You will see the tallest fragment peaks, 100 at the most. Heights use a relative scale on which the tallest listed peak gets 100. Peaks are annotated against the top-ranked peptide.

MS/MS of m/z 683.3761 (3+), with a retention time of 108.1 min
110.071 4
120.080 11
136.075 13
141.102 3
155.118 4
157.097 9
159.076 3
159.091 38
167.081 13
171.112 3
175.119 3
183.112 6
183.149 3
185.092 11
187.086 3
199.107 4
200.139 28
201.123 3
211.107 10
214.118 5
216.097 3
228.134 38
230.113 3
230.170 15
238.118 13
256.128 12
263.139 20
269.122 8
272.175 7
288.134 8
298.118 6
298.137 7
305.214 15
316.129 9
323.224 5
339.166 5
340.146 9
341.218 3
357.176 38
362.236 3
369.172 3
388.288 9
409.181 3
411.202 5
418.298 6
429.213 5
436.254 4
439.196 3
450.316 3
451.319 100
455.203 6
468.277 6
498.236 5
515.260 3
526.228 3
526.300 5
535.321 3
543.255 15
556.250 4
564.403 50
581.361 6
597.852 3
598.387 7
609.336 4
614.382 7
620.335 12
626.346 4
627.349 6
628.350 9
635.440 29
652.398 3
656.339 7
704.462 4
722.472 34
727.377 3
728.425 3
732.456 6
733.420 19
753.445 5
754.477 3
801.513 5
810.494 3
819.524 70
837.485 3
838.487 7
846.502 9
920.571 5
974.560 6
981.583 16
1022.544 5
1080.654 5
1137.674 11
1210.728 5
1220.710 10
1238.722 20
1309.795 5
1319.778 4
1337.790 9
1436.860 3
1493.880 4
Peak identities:
451.319 → y1
564.403 → y2
635.440 → y3
722.472 → y4
819.524 → y5
920.571 → y6
228.134 → b2
357.176 → b3
543.255 → b4
656.339 → b5
727.377 → b6
704.462 → y4-H2O
801.513 → y5-H2O
211.107 → b2-NH3
339.166 → b3-H2O
340.146 → b3-NH3
526.228 → b4-NH3
200.139 → a2
515.260 → a4
157.097 → int PS-CO
159.076 → int GT
167.081 → int PS-H2O
171.112 → int TP-CO
185.092 → int PS
199.107 → int TP
216.097 → int GGT
238.118 → int PSA-H2O
256.128 → int PSA
288.134 → int TW
298.118 → int EW-H2O
316.129 → int EW
411.202 → int LEW-H2O
429.213 → int LEW
159.091 → imm(W)
305.214 → whole tag
Peptide call: NLEWIAGGTWTPSALK[TMTpro]
Assignment confidence: high
Modifications: a TMTpro tag on K16; Theoretical neutral mass: 2047.1063 Da; Explained intensity: 60%; Cleavages seen: 11 of 15; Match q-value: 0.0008; Protein: Collagen alpha-2(VI) chain (Col6a2, Q02788); Position in protein: 708-723; Protein's organism: Mus musculus; Precursor neutral mass: 2047.106 Da

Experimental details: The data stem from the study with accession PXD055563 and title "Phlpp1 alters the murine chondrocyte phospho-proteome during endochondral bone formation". The biological material was derived from Mus musculus. Recorded for this sample: material: chondrocytes; extract: total protein (unenriched); fraction: 11. The enzyme used for digestion was trypsin. The experiment used Orbitrap Fusion Lumos as its mass spectrometer.